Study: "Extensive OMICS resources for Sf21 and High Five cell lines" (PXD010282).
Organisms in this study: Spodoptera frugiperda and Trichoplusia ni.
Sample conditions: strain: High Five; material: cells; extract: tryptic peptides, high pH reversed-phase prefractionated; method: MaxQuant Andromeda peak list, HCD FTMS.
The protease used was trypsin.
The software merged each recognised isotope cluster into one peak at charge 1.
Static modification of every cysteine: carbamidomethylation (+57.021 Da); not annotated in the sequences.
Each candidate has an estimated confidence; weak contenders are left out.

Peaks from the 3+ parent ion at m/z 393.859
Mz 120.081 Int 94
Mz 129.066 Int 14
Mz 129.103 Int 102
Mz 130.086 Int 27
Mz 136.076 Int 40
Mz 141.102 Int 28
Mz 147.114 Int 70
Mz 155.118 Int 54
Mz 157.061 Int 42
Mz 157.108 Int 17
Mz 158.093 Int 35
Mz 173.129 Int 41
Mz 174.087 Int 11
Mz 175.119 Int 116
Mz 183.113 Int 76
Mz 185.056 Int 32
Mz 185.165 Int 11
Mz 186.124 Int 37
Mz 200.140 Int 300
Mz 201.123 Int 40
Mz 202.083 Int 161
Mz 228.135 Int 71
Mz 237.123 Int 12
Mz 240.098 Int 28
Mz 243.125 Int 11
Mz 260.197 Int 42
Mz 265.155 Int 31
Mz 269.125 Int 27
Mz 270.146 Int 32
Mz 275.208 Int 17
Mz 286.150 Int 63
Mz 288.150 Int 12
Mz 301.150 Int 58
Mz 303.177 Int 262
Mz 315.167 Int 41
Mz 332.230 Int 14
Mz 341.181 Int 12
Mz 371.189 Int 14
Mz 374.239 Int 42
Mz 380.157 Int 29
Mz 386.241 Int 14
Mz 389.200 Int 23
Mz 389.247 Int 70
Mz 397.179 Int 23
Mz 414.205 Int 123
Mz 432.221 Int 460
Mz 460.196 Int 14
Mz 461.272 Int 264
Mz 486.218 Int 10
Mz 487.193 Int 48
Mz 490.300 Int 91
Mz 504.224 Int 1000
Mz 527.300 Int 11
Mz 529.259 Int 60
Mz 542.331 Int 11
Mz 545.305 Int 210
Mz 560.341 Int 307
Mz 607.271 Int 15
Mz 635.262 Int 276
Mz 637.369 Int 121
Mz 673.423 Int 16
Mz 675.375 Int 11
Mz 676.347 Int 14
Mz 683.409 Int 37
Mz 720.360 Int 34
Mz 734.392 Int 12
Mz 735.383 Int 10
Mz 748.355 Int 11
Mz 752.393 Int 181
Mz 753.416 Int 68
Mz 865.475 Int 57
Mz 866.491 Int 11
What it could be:
1) RMTDMLEQR	almost certain
Modifications: none; Chemical formula: C46H82N16O16S2; Bond coverage: 7 of 8; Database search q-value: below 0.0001; From protein: Transforming acidic coiled-coil-containing protein 2-like (LOC113498922, A0A7E5W2Z2); Protein positions: 77-85; Taxon: Trichoplusia ni
Marked peaks: 157.108 is y1-H2O, 158.093 is y1-NH3, 175.119 is y1, 286.150 is y2-NH3, 288.150 is b2, 303.177 is y2, 371.189 is b3-H2O, 389.200 is b3, 414.205 is y3-H2O, 432.221 is y3, 486.218 is b4-H2O, 487.193 is b4-NH3, 504.224 is b4, 527.300 is y4-H2O, 545.305 is y4, 607.271 is a5, 635.262 is b5, 676.347 is y5, 748.355 is b6